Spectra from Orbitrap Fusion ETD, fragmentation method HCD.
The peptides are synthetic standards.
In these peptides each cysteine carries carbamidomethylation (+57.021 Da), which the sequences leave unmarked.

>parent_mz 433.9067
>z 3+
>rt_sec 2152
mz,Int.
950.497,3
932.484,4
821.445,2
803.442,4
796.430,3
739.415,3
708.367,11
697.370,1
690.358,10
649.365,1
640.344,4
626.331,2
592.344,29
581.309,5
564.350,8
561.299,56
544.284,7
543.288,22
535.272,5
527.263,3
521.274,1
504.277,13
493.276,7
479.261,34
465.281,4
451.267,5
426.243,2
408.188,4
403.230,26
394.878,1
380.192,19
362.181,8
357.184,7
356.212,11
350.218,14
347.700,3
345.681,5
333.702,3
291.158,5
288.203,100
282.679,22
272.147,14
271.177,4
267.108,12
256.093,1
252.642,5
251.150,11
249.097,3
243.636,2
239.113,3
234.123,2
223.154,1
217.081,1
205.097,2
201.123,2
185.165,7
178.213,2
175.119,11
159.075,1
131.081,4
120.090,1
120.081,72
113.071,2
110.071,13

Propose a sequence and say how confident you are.
VLHELFGTDIR
Certainty: 99%

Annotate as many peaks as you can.
288.203: y2, 120.081: imm(F), 561.299: y5, 479.261: b4, 592.344: b5, 403.230: y3, 543.288: y5-H2O, 380.192: int. LHE, 350.218: b3, 272.147: y5-H2O^2, 110.071: imm(H), 504.277: y4, 267.108: int. HE, 708.367: y6, 175.119: y1, 251.150: int. LH, 690.358: y6-H2O, 362.181: int. LHE-H2O, 564.350: a5, 493.276: int. LHEL, 544.284: y9^2, 185.165: a2, 252.642: y4^2, 535.272: y9-H2O^2, 345.681: y6-H2O^2, 451.267: a4, 932.484: y8-H2O, 271.177: y2-NH3, 131.081: int. GT-CO, 803.442: y7-H2O, 239.113: int. HE-CO, 739.415: b6, 950.497: y8, 527.263: int. HELF, 249.097: int. HE-H2O, 796.430: b7, 205.097: int. FG, 243.636: y4-H2O^2, 821.445: y7, 217.081: int. TD, 159.075: int. GT, 223.154: int. LH-CO

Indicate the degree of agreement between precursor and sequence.
The mass error is 0.0 ppm, as the calculated m/z is 433.9067.